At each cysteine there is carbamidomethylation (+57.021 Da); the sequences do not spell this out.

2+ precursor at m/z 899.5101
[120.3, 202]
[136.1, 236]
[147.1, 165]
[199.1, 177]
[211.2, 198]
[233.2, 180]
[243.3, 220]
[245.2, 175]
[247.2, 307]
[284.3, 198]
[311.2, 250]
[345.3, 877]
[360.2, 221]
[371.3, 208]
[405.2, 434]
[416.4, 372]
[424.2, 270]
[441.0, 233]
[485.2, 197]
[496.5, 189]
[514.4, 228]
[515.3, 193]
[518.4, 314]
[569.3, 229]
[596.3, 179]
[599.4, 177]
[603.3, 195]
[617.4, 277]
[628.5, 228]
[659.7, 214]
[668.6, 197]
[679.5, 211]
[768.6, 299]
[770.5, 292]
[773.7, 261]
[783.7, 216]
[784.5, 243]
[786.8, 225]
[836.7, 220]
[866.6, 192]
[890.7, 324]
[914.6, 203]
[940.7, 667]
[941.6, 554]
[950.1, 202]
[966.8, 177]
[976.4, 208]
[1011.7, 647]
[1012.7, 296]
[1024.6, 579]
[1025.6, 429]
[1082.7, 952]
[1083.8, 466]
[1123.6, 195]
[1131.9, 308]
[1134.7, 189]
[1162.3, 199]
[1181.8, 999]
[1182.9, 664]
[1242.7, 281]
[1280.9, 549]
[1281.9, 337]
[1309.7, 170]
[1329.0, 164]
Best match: SAMDIVVAAGLLQLAPTK 99%
Mods: none | Monoisotopic mass: 1797.0070 Da | Share of listed intensity explained: 46% | Cleavages seen: 10 of 17 | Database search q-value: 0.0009 | Observed mass: 1797.006 Da | Order not shown by the fragments: S1-D4, G10-L11, L12-L14, P16-T17
Explained peaks:
147.1	y_1+
345.3	y_3+
416.4	y_4+
770.5	y_7+
940.7	y_9+
1011.7	y_10+
1082.7	y_11+
1181.8	y_12+
1280.9	y_13+
405.2	b_4+
518.4	b_5+
617.4	b_6+
866.6	y_8-NH3+
599.4	b_6-H2O+
890.7	p-H2O++
1012.7	y_10+ 13C
1083.8	y_11+ 13C
1182.9	y_12+ 13C
1281.9	y_13+ 13C

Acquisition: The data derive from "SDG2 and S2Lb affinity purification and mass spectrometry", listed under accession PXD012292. The sample under study is from Arabidopsis thaliana. Experimental condition: material: seedlings; time: 10 days old. The proteins underwent trypsin digestion. Instrument = Orbitrap Fusion. Fragment m/z values are accurate only to about 0.5.